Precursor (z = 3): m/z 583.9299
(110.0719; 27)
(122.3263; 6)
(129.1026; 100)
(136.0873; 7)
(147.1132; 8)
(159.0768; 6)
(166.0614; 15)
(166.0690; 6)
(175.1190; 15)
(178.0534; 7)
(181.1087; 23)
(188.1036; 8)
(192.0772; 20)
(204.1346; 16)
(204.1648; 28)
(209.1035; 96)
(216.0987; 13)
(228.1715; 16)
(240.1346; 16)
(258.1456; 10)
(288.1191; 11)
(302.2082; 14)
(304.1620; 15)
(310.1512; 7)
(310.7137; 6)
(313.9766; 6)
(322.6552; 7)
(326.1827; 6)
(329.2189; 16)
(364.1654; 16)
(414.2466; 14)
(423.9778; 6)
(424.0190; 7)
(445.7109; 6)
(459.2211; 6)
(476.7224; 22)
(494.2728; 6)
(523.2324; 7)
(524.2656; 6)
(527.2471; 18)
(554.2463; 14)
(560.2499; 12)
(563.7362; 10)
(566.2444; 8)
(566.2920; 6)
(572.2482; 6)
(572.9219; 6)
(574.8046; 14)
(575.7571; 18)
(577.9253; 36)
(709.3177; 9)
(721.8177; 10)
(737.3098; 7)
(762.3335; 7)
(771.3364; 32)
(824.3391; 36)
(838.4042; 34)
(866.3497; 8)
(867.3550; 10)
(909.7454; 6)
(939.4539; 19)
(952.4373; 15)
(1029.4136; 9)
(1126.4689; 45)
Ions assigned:
  147.11 y1
  204.13 y2
  364.17 y3
  737.31 y6
  866.35 y7
  1029.41 y8
  1126.47 y9
  563.74 y9(2+)
  771.34 y13(2+)
  209.10 b2
  310.15 b3
  129.10 y1-H2O
  560.25 y5-NH3
  762.33 y13-H2O(2+)
  181.11 a2
  577.93 parent-H2O(3+)
  288.12 int TGE
  110.07 imm H
Best hit: AHTGEKPYEC[Carbamidomethyl]NVC[Carbamidomethyl]GK
Reliability: secure, 99%
Runners-up: none found
Mods: carbamidomethylation on C10 and carbamidomethylation on C13
Precursor mass error: +3.9 ppm
Matched intensity: 46%
Protein: RB-associated KRAB zinc finger protein (RBAK, Q9NYW8)
Position in protein: 282-296
Taxon: Homo sapiens
Observed mass: 1748.768 Da
Order not shown by the fragments: A1-H2, G4-K6, C10-V12

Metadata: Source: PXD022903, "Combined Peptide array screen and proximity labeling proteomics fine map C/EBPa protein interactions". Organism(s): Homo sapiens. Proteolysis: trypsin. MS2 fragmentation method: HCD.